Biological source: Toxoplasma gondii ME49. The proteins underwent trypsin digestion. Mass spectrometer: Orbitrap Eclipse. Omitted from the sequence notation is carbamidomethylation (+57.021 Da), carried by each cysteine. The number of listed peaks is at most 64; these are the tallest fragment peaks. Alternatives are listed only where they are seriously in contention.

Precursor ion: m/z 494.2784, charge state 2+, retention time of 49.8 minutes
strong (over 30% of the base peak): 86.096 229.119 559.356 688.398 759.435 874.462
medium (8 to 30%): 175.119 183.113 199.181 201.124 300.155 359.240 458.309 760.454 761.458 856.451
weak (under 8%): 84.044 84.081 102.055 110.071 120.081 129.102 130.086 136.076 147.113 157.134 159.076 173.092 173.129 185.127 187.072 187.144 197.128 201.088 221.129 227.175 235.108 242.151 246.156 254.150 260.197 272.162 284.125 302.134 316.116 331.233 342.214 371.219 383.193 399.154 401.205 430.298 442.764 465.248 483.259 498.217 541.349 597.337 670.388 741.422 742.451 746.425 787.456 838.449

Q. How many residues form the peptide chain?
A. Its length is 9 residues.

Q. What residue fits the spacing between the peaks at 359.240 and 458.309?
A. The gap equals 99.069 and corresponds to valine (V), which has a residue mass of 99.068.

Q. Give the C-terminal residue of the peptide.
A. R (arginine).

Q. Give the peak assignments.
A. 175.119 is y1 +R, 246.156 is y2 +A, 359.240 is y3 +L, 458.309 is y4 +V, 559.356 is y5 +T, 688.398 is y6 +E, 759.435 is y7 +A, 874.462 is y8 +D, 229.119 is b2 +LD, 300.155 is b3 +A, 342.214 is y3-NH3, 541.349 is y5-H2O, 670.388 is y6-H2O, 741.422 is y7-H2O, 371.219 is y7-H2O++, 856.451 is y8-H2O, 201.124 is a2, 272.162 is a3, 157.134 is internal-LA-CO, 159.076 is internal-DA-CO, 173.092 is internal-AE-CO, 185.127 is internal-LA, 187.072 is internal-DA, 201.088 is internal-AE, 284.125 is internal-AET-H2O, 302.134 is internal-AET, 316.116 is internal-DAE, 401.205 is internal-AETV, 84.044 is immonium E-H2O, 86.096 is immonium L/I, 102.055 is immonium E

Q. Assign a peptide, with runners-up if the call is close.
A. LDAETVLAR
ID confidence: 0.99

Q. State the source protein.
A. pyruvate carboxylase (TGME49_284190, S8F846), residues 1140 to 1148.

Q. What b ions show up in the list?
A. b2 and b3.

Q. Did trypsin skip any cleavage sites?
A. No.